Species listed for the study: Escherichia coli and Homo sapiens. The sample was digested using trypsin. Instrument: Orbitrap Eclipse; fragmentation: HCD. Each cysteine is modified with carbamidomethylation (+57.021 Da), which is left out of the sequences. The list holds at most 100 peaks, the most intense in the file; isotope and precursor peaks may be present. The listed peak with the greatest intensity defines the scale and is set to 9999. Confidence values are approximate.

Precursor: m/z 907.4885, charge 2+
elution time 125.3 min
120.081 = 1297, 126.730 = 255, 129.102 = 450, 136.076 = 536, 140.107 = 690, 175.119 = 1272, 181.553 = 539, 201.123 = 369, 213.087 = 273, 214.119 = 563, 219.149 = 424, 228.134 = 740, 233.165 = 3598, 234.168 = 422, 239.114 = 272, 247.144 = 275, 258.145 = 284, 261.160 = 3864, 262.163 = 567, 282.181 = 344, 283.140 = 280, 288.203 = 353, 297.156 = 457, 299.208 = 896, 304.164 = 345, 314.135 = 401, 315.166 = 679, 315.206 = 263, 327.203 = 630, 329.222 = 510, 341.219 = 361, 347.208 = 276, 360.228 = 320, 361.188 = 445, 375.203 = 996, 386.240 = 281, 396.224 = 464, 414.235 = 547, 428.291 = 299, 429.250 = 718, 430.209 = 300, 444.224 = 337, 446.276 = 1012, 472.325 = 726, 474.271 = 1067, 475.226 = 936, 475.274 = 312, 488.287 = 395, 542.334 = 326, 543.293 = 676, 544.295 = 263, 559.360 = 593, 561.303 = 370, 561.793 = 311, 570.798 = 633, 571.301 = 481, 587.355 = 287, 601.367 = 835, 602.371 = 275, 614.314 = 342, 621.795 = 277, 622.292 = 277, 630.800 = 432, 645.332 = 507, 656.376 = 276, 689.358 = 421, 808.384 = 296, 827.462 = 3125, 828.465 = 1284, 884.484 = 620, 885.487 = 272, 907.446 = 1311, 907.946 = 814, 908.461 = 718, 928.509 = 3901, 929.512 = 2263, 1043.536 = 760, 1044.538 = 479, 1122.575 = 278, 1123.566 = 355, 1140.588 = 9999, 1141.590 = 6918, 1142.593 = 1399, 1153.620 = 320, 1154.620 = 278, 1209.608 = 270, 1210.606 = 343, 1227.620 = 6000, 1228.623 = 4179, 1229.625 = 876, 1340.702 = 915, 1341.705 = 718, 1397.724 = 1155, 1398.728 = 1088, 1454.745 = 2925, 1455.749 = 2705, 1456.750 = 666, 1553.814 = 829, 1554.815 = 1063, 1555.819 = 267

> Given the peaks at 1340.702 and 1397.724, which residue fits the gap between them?
The residue matching the gap of 57.022 is glycine (G), residue mass 57.021.

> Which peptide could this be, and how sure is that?
1. IFVGGLSPDTPEEK[Propionyl]IR | fairly high

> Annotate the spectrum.
120.081 is imm. F, 175.119 is y1, 201.123 is LS internal, 213.087 is PD internal, 214.119 is VGG internal, 219.149 is FV-CO internal, 228.134 is GGL internal, 233.165 is a2, 234.168 is a2 13C, 247.144 is FV internal, 258.145 is GLS internal, 261.160 is b2, 262.163 is b2 13C, 288.203 is y2, 304.164 is FVG internal, 314.135 is PDT internal, 315.166 is GGLS internal, 327.203 is VGGL internal, 360.228 is b3, 361.188 is FVGG internal, 446.276 is a5, 472.325 is y3, 474.271 is b5, 475.274 is b5 13C, 559.360 is a6, 561.793 is y9-H2O++, 570.798 is y9++, 571.301 is y9++ 13C, 587.355 is b6, 601.367 is y4, 602.371 is y4 13C, 614.314 is y10++, 656.376 is b7-H2O, 827.462 is y6, 828.465 is y6 13C, 928.509 is y7, 929.512 is y7 13C, 1043.536 is y8, 1044.538 is y8 13C, 1122.575 is y9-H2O, 1123.566 is y9-NH3, 1140.588 is y9, 1141.590 is y9 13C, 1142.593 is y9 13C2, 1209.608 is y10-H2O, 1210.606 is y10-H2O 13C, 1227.620 is y10, 1228.623 is y10 13C, 1229.625 is y10 13C2, 1340.702 is y11, 1341.705 is y11 13C, 1397.724 is y12, 1398.728 is y12 13C, 1454.745 is y13, 1455.749 is y13 13C, 1456.750 is y13 13C2, 1553.814 is y14, 1554.815 is y14 13C, 1555.819 is y14 13C2